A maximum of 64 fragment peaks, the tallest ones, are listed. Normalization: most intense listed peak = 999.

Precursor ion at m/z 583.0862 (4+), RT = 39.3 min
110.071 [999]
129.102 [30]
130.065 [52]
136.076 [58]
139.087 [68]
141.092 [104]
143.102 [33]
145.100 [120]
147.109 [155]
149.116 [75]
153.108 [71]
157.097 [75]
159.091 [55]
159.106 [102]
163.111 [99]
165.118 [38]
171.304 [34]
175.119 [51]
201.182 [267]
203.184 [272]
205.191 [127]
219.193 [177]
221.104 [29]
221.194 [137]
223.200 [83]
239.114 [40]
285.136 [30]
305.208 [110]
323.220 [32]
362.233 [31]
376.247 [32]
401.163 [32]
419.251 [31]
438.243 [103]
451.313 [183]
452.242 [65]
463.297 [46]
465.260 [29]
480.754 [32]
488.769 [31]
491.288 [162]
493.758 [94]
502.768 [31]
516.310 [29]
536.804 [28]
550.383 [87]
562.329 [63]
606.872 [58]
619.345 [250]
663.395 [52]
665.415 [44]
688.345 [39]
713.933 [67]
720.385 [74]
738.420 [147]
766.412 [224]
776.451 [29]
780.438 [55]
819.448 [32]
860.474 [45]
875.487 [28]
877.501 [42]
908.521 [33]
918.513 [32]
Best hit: [iTRAQ8plex]-WAGFHTIK[iTRAQ8plex]DDVK[iTRAQ8plex]
How sure: 0.99
Lower-ranked matches: none close
Mods: an iTRAQ 8-plex tag on the N-terminus, an iTRAQ 8-plex tag on K8 and an iTRAQ 8-plex tag on K12; Theoretical neutral mass: 2328.3358 Da; Share of listed intensity explained: 48%; Neutral mass: 2328.316 Da; Residues the ladder does not order: none
Labelled peaks:
* 451.313 = y1
* 550.383 = y2
* 665.415 = y3
* 780.438 = y4
* 606.872 = y5(2+)
* 713.933 = y7(2+)
* 491.288 = b1
* 562.329 = b2
* 619.345 = b3
* 766.412 = b4
* 452.242 = b5(2+)
* 502.768 = b6(2+)
* 493.758 = b6-H2O(2+)
* 463.297 = a1
* 738.420 = a4
* 221.104 = internal HT-H2O
* 239.114 = internal HT
* 110.071 = immonium H
* 159.091 = immonium W
* 305.208 = tag ion

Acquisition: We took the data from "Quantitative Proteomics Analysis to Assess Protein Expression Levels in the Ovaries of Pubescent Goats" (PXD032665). Sample organism: Capra hircus. Sample details: strain: Anhui white goat; material: ovary; itraq mix: prepubertal and pubertal ovaries. Proteins were cut into peptides with trypsin. The instrument was Q Exactive HF.